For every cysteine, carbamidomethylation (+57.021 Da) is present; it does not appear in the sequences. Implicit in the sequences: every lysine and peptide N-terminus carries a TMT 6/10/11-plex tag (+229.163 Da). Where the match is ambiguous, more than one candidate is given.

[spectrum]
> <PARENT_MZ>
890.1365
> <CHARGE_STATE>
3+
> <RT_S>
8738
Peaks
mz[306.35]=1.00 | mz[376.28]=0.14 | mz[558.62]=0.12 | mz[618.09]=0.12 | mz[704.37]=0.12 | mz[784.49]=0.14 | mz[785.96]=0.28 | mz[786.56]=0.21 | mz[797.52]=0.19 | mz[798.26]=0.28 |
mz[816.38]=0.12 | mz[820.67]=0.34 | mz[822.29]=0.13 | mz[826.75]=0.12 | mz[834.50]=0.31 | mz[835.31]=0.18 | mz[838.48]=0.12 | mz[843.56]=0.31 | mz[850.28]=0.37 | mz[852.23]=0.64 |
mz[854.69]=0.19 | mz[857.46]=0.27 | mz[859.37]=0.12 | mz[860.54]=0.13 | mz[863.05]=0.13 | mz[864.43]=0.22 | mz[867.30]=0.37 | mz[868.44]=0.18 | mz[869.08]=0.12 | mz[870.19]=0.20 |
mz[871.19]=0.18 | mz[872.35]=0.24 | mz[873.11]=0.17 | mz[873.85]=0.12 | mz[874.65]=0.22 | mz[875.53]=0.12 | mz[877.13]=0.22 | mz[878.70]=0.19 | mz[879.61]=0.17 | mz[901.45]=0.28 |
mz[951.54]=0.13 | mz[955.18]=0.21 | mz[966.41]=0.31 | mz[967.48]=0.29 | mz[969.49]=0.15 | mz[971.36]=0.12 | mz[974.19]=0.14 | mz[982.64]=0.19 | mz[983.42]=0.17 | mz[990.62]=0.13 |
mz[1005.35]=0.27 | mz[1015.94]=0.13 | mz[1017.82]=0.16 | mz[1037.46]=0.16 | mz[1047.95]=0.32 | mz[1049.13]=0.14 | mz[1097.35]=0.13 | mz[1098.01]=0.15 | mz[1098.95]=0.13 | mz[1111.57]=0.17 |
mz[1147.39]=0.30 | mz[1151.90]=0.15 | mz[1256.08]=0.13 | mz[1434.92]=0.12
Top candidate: QWIQ(deam)ISDAVYHMVYEQAK (prob. 0.45); alternatively Q(deam)WIQISDAVYHMVYEQAK (prob. 0.45)
Localization is not certain.
Protein: Protein Niban 2 (NIBAN2, Q96TA1)
Residues: 267-284
Annotation (first sequence):
* 376.28 = y1
* 704.37 = y4
* 784.49 = y11++
* 786.56 = b11++
* 850.28 = y5-NH3
* 852.23 = b12++
* 867.30 = y5
* 868.44 = y5 iso1
* 901.45 = b13++
* 966.41 = y6
* 969.49 = b6-NH3
* 1047.95 = b15++
* 1097.35 = y7
* 1111.57 = b16++

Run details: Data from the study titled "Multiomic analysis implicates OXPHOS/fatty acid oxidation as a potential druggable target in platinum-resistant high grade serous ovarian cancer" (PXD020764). In terms of species, the sample is from Homo sapiens. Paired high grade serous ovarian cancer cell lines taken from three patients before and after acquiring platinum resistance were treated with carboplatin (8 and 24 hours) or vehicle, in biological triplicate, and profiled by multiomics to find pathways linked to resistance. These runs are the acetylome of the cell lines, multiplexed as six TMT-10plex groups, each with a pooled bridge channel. Sample conditions: material: cells; health: high grade serous ovarian cancer; extract: acetyl-lysine peptide enrichment (acetylome); multiplexed conditions: cell line pairs (platinum-sensitive and resistant), carboplatin 8 h, 24 h or vehicle, plus bridge channel. The sample was digested using trypsin. Setup: Orbitrap Fusion, CID. Fragment tolerance: 0.5 m/z.